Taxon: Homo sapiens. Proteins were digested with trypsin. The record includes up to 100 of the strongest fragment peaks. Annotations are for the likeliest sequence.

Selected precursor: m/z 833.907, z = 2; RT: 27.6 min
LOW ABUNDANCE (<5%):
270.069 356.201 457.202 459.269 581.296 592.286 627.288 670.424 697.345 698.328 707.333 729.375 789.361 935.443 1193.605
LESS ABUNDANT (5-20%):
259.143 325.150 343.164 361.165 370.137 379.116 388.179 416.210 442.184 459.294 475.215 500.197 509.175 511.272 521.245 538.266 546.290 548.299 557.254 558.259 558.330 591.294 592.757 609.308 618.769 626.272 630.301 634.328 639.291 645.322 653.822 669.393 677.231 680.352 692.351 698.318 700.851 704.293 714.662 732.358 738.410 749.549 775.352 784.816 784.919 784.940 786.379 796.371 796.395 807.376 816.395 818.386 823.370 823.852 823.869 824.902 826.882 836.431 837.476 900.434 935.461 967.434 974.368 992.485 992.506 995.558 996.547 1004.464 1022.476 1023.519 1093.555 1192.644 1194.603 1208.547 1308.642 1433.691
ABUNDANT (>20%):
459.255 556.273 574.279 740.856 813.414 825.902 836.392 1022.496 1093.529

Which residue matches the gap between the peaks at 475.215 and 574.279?
Difference 99.064, in line with valine (V) (residue mass 99.068).

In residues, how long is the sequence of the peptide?
It contains 17 residues.

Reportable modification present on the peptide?
Yes, the peptide bears phosphorylation on S10.

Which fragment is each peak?
459.255,y5
1093.529,y11
836.392,y8
574.279,b6
1022.496,y10
556.273,b6-H2O
813.414,b9-H2O
740.856,y15++
935.461,y9
645.322,b7
1208.547,b12
475.215,b5
784.919,precursor-H3PO4++
732.358,b8
824.902,precursor-H2O++
546.290,a6
538.266,y11-H2O++
1004.464,y10-H2O
837.476,y9-H3PO4
995.558,y11-H3PO4
557.254,b6-NH3
900.434,b10-H3PO4
1433.691,b15
738.410,y8-H3PO4
361.165,b4
669.393,y7
653.822,y13++
343.164,b4-H2O
818.386,y8-H2O
457.202,b5-H2O
697.345,y14++

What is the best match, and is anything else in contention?
SVSSNVASVS[+79.9663]PIPAGSK (99%)

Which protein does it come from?
Cytoplasmic dynein 1 light intermediate chain 1 (DYNC1LI1, Q9Y6G9), residues 412 to 428.

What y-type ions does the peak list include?
y5, y7, y8, y9, y10, y11, y13, y14 and y15.